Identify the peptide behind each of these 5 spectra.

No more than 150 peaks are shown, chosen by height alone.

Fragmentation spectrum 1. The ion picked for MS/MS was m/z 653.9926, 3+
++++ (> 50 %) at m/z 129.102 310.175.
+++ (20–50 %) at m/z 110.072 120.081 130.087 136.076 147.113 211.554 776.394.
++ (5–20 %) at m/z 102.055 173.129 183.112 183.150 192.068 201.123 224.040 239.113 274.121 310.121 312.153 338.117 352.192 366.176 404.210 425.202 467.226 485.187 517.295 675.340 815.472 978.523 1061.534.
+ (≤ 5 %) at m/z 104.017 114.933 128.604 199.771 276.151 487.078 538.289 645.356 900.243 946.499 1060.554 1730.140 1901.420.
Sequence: KVC[+71.0371]YFTSNGITHIDYK (fairly confident, 90%)
Peak annotations: 110.072 -> immonium H; 120.081 -> immonium F; 129.102 -> y1-H2O; 130.087 -> y1-NH3; 136.076 -> immonium Y; 147.113 -> y1; 239.113 -> int. TH; 274.121 -> int. VC[+71.0371]; 310.121 -> int. C[+71.0371]Y-CO; 310.175 -> y2; 338.117 -> int. C[+71.0371]Y; 366.176 -> int. HID; 425.202 -> y3; 467.226 -> int. THID; 485.187 -> int. C[+71.0371]YF; 538.289 -> y4; 675.340 -> y5; 776.394 -> y6; 946.499 -> y8; 1060.554 -> y9

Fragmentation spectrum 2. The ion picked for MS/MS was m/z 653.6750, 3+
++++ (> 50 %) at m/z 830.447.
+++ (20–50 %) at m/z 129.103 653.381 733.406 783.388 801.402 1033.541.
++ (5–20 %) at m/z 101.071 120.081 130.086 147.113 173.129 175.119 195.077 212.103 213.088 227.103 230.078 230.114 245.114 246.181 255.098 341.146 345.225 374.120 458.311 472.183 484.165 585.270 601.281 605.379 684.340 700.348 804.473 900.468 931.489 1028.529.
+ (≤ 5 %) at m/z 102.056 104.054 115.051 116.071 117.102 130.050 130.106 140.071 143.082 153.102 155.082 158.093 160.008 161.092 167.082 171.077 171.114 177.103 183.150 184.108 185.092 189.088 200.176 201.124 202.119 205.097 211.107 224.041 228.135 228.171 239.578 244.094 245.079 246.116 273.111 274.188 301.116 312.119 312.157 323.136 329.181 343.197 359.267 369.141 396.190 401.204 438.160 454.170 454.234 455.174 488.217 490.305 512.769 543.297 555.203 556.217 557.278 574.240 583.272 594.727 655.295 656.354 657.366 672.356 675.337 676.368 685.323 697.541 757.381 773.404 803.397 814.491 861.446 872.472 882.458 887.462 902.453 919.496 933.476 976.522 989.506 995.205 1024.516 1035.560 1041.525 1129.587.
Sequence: KVDEEVTVQTPGGEMLVK (confident, 99%)
Mods: none | Share of listed intensity explained: 51% | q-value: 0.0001
Peak annotations: 101.071 -> immonium Q; 102.056 -> immonium E; 104.054 -> immonium M; 129.103 -> y1-H2O; 130.086 -> y1-NH3; 130.106 -> y1-H2O iso1; 147.113 -> y1; 200.176 -> a2; 212.103 -> int. PGG; 228.171 -> b2; 244.094 -> int. GGE; 246.181 -> y2; 329.181 -> int. TVQ; 341.146 -> int. PGGE; 343.197 -> b3; 359.267 -> y3; 374.120 -> int. DEE; 401.204 -> b7++; 454.234 -> b4-H2O; 472.183 -> int. PGGEM; 490.305 -> y4; 583.272 -> b5-H2O; 585.270 -> int. PGGEML; 601.281 -> b5; 672.356 -> a6; 676.368 -> y6; 700.348 -> b6; 773.404 -> a7; 783.388 -> b7-H2O; 801.402 -> b7; 830.447 -> y8; 872.472 -> a8; 882.458 -> b8-H2O; 900.468 -> b8; 931.489 -> y9; 1028.529 -> b9; 1041.525 -> y10-H2O; 1129.587 -> b10

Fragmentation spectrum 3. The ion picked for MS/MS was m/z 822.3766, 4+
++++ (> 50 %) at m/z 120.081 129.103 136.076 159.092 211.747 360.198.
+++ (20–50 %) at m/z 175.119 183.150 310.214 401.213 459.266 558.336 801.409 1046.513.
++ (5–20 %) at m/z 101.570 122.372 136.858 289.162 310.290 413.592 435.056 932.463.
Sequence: YDDNFPLVVWQTGSGTQSNMNMNEVVANR (fairly confident, 90%)
Mods: none | Share of listed intensity explained: 66% | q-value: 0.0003
Peak annotations: 120.081 -> immonium F; 136.076 -> immonium Y; 159.092 -> immonium W; 175.119 -> y1; 289.162 -> y2; 310.214 -> int. PLV; 360.198 -> y3; 401.213 -> y7++; 459.266 -> y4; 558.336 -> y5; 801.409 -> y7; 932.463 -> y8; 1046.513 -> y9

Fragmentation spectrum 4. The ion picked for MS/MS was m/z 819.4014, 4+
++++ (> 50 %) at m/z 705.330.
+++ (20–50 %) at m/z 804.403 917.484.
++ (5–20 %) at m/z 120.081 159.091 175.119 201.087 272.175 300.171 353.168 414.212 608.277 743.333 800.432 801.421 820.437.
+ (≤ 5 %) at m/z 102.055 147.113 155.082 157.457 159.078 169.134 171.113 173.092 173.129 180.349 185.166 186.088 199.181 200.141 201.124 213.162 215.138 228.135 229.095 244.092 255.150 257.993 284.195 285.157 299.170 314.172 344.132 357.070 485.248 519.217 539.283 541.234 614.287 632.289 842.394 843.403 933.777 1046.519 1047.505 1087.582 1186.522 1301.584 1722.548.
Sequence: WINAEEVTENNIAELTSGTDGIIVPGGFGDR (fairly confident, 90%)
Mods: none | Share of listed intensity explained: 78% | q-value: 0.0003
Peak annotations: 102.055 -> immonium E; 120.081 -> immonium F; 155.082 -> int. PG; 159.091 -> immonium W; 171.113 -> int. GI; 173.092 -> int. AE-CO; 173.129 -> int. VT-CO; 175.119 -> y1; 186.088 -> int. NA; 201.087 -> int. AE; 201.124 -> int. VT; 215.138 -> int. LT; 228.135 -> int. IN; 244.092 -> int. EN; 272.175 -> a2; 284.195 -> int. GII; 299.170 -> int. INA; 300.171 -> b2; 314.172 -> int. IAE; 353.168 -> y7++; 414.212 -> b3; 485.248 -> b4; 608.277 -> y6; 614.287 -> b5; 705.330 -> y7; 743.333 -> b6; 804.403 -> y8; 842.394 -> b7; 917.484 -> y9; 1087.582 -> y11; 1186.522 -> b10

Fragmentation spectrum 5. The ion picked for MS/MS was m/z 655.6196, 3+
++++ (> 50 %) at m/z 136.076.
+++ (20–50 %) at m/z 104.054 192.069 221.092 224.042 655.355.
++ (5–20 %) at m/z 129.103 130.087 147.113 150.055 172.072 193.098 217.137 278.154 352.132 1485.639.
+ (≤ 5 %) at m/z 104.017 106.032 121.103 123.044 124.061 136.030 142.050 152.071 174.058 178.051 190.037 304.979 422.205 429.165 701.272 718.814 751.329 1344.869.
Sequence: YGM[+15.9949]IYVDRDNEGNGSMK (fairly confident, 85%)
Mods: oxidation on M3 | Share of listed intensity explained: 57% | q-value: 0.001
Peak annotations: 104.054 -> immonium M; 129.103 -> y1-H2O; 130.087 -> y1-NH3; 136.076 -> immonium Y; 147.113 -> y1; 172.072 -> int. GN; 193.098 -> a2; 221.092 -> b2; 278.154 -> y2; 422.205 -> y4

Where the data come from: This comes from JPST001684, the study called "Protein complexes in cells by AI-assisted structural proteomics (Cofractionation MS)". In terms of species, the sample is from Bacillus subtilis subsp. subtilis str. 168. Protein cleavage by trypsin. Mass spectrometer: Q Exactive.